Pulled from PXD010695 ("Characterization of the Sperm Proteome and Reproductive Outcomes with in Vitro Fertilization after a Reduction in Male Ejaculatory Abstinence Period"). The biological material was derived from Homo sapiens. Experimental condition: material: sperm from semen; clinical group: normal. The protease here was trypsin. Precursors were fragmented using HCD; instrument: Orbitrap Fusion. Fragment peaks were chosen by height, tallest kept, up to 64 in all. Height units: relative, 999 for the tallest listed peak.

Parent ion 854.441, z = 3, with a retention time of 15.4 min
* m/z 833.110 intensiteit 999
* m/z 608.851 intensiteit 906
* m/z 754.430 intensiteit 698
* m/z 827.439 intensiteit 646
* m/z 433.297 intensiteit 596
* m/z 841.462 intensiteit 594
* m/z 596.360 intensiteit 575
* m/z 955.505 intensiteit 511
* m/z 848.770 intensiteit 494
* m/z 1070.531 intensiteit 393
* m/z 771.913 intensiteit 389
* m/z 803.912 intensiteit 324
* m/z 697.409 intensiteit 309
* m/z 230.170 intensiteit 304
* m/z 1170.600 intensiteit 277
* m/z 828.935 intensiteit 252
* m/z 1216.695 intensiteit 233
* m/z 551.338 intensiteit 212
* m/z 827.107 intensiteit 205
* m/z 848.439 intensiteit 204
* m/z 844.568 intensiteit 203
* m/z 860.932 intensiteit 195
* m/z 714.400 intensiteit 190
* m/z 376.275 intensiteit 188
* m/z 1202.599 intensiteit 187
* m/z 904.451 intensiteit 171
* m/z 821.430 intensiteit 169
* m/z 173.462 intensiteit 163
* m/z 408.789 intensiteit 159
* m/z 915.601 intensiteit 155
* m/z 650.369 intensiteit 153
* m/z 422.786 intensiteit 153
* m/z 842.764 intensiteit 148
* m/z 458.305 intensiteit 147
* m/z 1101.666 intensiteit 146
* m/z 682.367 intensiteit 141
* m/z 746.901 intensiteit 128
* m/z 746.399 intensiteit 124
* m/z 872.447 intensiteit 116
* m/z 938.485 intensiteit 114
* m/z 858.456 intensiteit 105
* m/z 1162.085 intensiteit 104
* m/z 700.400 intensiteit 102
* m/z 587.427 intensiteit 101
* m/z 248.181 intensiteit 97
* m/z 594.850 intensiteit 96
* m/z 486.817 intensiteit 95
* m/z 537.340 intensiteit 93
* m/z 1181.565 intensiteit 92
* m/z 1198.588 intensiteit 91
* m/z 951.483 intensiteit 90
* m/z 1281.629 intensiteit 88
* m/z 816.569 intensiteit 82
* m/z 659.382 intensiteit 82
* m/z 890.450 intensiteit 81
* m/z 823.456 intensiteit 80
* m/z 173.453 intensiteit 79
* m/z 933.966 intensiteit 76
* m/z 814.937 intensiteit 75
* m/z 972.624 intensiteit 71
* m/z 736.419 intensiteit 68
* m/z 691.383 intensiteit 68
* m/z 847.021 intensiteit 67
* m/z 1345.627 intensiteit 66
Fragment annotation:
- precursor-CH4SO 3+, 833.110
- b8 2+, 608.851
- y5, 754.430
- y2, 433.297
- y6, 841.462
- y3, 596.360
- y7, 955.505
- precursor-NH3 3+, 848.770
- y8, 1070.531
- b11 2+, 803.912
- y4, 697.409
- whole tag, 230.170
- b8, 1216.695
- b7 2+, 551.338
- precursor-H2O 3+, 848.439
- b4, 844.568
- b12 2+, 860.932
- y1, 376.275
- b13 2+, 904.451
- b5, 915.601
- b4 2+, 422.786
- b5 2+, 458.305
- b7, 1101.666
- b9 2+, 682.367
- b10 2+ 13C, 746.901
- b10 2+, 746.399
- y7-NH3, 938.485
- b1, 587.427
- b6 2+, 486.817
- y9-NH3, 1181.565
- y9, 1198.588
- y10-CH4SO, 1281.629
- a4, 816.569
- y6-H2O, 823.456
- b6, 972.624
- y5-H2O, 736.419
- y10, 1345.627
Peptide matches:
1. (tmt)-K(tmt)TGVAGEDM(ox)QDNSGTYGK(tmt) - 99%
Mods: a TMT 6/10/11-plex tag on the N-terminus, a TMT 6/10/11-plex tag on K1, oxidation on M9 and a TMT 6/10/11-plex tag on K18
Explained intensity: 70%
Cleavages seen: 15 of 17
Measured neutral mass: 2560.301 Da